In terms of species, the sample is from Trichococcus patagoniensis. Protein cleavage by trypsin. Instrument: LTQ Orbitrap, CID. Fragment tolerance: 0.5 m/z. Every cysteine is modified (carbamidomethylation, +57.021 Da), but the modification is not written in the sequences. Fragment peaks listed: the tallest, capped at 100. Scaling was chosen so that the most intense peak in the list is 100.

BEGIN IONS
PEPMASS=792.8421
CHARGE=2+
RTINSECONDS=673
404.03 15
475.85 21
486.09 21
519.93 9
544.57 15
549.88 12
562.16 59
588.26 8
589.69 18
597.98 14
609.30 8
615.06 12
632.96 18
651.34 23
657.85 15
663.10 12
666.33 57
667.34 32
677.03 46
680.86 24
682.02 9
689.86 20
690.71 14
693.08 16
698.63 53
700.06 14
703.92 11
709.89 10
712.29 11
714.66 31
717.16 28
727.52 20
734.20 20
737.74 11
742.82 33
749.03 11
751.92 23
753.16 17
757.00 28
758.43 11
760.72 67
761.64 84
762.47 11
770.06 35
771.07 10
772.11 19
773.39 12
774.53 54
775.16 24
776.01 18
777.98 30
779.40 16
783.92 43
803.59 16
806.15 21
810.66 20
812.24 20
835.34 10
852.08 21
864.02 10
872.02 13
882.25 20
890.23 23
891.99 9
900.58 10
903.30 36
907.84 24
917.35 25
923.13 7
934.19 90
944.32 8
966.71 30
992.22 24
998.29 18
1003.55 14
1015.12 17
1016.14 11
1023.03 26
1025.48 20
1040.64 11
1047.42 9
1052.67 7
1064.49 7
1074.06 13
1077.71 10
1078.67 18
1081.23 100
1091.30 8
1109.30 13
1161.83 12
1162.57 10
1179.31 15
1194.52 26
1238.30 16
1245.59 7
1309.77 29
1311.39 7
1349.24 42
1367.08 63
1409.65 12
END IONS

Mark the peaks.
404.03: y_4, 562.16: y_6, 677.03: y_7, 806.15: y_8, 934.19: y_9, 1081.23: y_10, 1194.52: y_11, 698.63: y_13^2, 1238.30: b_12, 486.09: b_5-18, 632.96: b_6-18, 890.23: b_8-18, 1349.24: b_13-18, 783.92: p-18^2

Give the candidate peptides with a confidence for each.
TSSDIM(ox)QEDTGGEKA
Confidence in the match: 99%
Other contenders: none

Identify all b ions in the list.
b12.

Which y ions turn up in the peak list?
y4, y6, y7, y8, y9, y10, y11 and y13.

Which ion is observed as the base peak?
The peak at m/z 1081.23 belongs to y_10, i.e. the last 10 residues (MQEDTGGEKA), charge 1+.